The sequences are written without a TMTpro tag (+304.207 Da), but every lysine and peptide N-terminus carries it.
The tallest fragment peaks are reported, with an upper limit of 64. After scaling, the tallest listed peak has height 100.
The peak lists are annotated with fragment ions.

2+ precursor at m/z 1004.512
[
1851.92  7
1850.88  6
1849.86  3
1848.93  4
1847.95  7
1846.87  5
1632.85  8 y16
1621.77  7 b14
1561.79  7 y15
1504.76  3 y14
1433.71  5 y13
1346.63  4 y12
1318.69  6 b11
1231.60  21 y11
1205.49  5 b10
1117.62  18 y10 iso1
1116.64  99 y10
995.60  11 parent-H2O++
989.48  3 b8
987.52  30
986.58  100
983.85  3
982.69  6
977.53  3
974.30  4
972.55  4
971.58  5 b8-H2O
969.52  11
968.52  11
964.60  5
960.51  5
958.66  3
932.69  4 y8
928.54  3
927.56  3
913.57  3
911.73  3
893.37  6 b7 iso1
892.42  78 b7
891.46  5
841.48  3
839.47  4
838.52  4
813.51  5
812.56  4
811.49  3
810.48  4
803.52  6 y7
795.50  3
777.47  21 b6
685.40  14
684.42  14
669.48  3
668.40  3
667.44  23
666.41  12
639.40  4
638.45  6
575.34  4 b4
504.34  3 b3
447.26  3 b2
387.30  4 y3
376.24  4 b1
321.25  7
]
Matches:
* AAGASDDPSEITSDVLR	confident
Modified residues: only the fixed ones; Formula: C77[13C]7H139N21[15N]2O33; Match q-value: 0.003; Organism: Drosophila melanogaster; Order not fixed by the main ion series: T12-D14, V15-R17

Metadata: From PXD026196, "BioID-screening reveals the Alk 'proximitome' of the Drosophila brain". The analysed material came from Drosophila melanogaster. Recorded for this sample: material: larval brain; extract: streptavidin pull-down of biotinylated proteins. For digestion, trypsin was used. The spectra come from Orbitrap Fusion Lumos, and fragmentation was by CID. Fragment m/z values are accurate only to about 0.5.